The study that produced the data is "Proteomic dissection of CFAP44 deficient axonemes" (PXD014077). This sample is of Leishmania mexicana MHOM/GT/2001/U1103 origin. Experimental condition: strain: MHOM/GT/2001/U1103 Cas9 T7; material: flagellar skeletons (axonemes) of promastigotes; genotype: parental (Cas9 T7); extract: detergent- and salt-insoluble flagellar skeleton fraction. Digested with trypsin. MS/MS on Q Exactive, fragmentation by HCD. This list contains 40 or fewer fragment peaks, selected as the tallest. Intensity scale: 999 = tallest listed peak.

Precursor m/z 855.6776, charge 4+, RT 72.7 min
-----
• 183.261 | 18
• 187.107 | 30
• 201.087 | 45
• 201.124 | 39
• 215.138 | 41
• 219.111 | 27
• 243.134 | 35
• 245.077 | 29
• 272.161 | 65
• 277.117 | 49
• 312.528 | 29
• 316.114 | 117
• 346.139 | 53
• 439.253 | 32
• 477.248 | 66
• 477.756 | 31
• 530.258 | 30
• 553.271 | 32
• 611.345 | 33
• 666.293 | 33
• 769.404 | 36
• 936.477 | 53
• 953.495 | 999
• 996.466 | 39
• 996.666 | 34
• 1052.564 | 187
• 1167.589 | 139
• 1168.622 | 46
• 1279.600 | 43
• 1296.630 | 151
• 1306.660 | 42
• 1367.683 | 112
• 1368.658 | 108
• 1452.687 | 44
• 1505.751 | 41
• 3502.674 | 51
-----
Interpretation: SALEELSEHPLLDAAFESLAEDVPSGTWHLR (prob. 90%)
PTMs: none
Chemical formula: C152H231N39O51
Precursor error: +3.9 ppm
Bonds covered: 10 of 30
Source protein: Radial spoke head protein 9 homolog (LMXM_32_2500, E9B489)
Position in protein: 242-272
Species: Leishmania mexicana
Precursor neutral mass: 3418.681 Da
Residues the ladder does not order: S1-L3, E4-H9, P10-A14, A15-L19, P24-S25, G26-T27, W28-R31
Ions assigned:
m/z 201.087: internal AE
m/z 201.124: internal LS
m/z 215.138: internal LE-CO
m/z 219.111: internal AF
m/z 243.134: internal LE
m/z 245.077: internal ED
m/z 272.161: b3
m/z 277.117: internal FE
m/z 316.114: internal AED
m/z 439.253: internal PLLD
m/z 477.248: y8²⁺
m/z 611.345: y4
m/z 769.404: y6
m/z 936.477: y8-NH3
m/z 953.495: y8
m/z 996.466: b9
m/z 1052.564: y9
m/z 1167.589: y10
m/z 1279.600: y11-NH3
m/z 1296.630: y11
m/z 1367.683: y12
m/z 1505.751: b14